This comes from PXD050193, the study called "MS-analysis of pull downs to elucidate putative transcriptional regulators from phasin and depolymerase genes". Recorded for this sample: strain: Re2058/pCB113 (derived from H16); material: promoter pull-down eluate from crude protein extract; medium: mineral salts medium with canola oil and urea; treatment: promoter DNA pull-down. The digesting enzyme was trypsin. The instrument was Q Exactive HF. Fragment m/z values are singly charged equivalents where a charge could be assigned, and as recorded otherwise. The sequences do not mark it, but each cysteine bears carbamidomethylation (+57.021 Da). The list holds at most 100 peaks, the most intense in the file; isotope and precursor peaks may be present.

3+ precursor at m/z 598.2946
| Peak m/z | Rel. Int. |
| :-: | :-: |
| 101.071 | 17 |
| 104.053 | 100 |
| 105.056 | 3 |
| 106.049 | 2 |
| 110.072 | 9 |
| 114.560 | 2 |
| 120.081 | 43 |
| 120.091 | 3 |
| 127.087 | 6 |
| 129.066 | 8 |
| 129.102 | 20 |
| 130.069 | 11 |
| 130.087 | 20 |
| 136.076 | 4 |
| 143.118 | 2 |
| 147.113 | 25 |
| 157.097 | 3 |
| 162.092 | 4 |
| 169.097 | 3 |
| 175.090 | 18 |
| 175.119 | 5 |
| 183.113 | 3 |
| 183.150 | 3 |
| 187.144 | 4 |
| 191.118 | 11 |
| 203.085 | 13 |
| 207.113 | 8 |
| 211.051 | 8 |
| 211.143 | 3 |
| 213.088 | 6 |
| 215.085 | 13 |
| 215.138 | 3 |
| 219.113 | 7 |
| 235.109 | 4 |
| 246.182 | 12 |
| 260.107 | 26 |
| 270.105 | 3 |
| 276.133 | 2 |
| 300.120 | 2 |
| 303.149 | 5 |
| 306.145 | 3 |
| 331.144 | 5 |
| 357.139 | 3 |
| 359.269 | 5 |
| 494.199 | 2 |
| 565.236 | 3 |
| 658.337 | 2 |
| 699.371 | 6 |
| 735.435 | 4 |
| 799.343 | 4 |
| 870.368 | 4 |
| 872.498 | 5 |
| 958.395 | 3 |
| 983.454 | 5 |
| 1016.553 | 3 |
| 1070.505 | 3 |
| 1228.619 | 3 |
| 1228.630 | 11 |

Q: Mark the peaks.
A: y1 +K 147.113; y2 +V 246.182; y3 +L 359.269; y7 735.435; y8 +H 872.498; y10 +GS 1016.553; y12 +PD 1228.630; y13^2 +S 658.337; b2 +GA 129.066; b3 +M 260.107; b4 +A 331.144; y1-18 129.102; y1-17 130.087; a2 101.071; a4 303.149; int(AM-28) 175.090; int(AF-28) 191.118; int(AM) 203.085; int(FS-28) 207.113; int(PD) 213.088; int(AF) 219.113; int(FS) 235.109; int(SPD) 300.120; int(AFS) 306.145; int(SPDG) 357.139; int(PDGSH) 494.199; int(PDGSHA) 565.236; imm M 104.053; imm H 110.072; imm F 120.081; imm Y 136.076; imm M isotope 105.056

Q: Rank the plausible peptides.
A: GAMAFSPDGSHAYAALVK - 99%

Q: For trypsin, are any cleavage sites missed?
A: Zero missed sites.

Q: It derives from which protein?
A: OmpA family protein (E6A55_05010, A0AAE5ZCC5), residues 286 to 303; it is shared, with other genes numbering 1.

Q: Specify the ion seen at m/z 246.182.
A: The ion observed at m/z 246.182 is y2. It represents the last 2 residues (VK), charge 1+.